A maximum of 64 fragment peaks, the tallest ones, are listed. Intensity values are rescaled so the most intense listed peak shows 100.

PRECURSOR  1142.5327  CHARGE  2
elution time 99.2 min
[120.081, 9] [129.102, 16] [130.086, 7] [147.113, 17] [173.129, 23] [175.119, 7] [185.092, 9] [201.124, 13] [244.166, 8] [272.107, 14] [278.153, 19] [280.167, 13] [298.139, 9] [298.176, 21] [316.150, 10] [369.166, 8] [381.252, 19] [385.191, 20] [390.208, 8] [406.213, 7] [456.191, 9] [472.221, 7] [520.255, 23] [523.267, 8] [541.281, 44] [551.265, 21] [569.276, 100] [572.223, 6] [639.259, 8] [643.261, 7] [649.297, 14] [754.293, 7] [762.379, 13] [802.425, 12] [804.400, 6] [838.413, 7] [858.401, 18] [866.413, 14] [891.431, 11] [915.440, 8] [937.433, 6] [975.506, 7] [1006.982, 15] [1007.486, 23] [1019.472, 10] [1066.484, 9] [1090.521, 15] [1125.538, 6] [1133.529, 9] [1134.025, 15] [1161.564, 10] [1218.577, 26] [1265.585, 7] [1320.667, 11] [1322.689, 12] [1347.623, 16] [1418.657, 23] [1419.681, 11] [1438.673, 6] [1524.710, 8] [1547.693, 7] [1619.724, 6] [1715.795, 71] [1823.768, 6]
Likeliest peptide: C(+39.99)KPSLPAEAEGAAQELENQMK, 75%; alternatively none of these, 25%
Assignments:
147.11 y1
278.15 y2
406.21 y3
520.26 y4
649.30 y5
762.38 y6
891.43 y7
1019.47 y8
1090.52 y9
1161.56 y10
1218.58 y11
1347.62 y12
1418.66 y13
1547.69 y14
1715.80 y16
858.40 y16(2+)
1006.98 y19(2+)
272.11 b2
456.19 b4
569.28 b5
866.41 b8
1066.48 b10
1265.59 b13
129.10 y1-H2O
130.09 y1-NH3
551.27 b5-H2O
541.28 a5
838.41 a8
1133.53 p-H2O(2+)
1134.03 p-NH3(2+)
173.13 SL-CO internal
185.09 PS internal
201.12 SL internal
280.17 PSL-H2O internal
298.14 PAE internal
298.18 PSL internal
1007.49 y19(2+)+i

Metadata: Species in the dataset: Homo sapiens and Mus musculus. The sample: material: pancreatic islets. Digested with trypsin. Run on Q Exactive, fragmented with HCD.